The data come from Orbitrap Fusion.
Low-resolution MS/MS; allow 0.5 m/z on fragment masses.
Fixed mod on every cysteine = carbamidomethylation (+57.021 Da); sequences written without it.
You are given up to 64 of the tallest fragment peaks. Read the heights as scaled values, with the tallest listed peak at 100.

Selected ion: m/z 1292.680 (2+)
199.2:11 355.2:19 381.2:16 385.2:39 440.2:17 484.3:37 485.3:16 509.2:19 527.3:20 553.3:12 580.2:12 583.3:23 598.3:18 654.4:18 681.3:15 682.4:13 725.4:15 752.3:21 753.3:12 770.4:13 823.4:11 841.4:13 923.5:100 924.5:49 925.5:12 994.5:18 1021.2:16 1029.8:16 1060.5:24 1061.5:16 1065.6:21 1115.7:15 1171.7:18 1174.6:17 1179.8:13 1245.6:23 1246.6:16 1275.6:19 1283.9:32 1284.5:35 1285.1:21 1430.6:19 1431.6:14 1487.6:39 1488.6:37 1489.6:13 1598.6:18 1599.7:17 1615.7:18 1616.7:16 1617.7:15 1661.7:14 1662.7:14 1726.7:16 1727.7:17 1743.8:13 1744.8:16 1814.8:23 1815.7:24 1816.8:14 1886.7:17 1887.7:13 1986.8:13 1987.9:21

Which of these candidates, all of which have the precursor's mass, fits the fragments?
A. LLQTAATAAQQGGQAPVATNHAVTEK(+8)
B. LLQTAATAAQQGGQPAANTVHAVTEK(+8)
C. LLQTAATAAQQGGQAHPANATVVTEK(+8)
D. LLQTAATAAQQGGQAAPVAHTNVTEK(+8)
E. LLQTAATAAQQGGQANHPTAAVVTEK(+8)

Choice E (LLQTAATAAQQGGQANHPTAAVVTEK(+8)).

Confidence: 99%
Ion assignments: 199.2 a2, 355.2 b3, 385.2 y3, 484.3 y4, 485.3 y4+i, 509.2 b5-H2O, 527.3 b5, 580.2 b6-H2O, 583.3 y5, 598.3 b6, 654.4 y6, 681.3 b7-H2O, 725.4 y7, 752.3 b8-H2O, 770.4 b8, 823.4 b9-H2O, 841.4 b9, 923.5 y9, 924.5 y9+i, 1029.8 y21^2, 1060.5 y10, 1061.5 y10+i, 1115.7 y23^2, 1174.6 y11, 1179.8 y24^2, 1245.6 y12, 1246.6 y12+i, 1283.9 precursor-H2O^2, 1284.5 precursor-NH3^2, 1430.6 y14, 1431.6 y14+i, 1487.6 y15, 1488.6 y15+i, 1615.7 y16, 1616.7 y16+i, 1661.7 b17, 1662.7 b17+i, 1743.8 y17, 1744.8 y17+i, 1814.8 y18, 1815.7 y18+i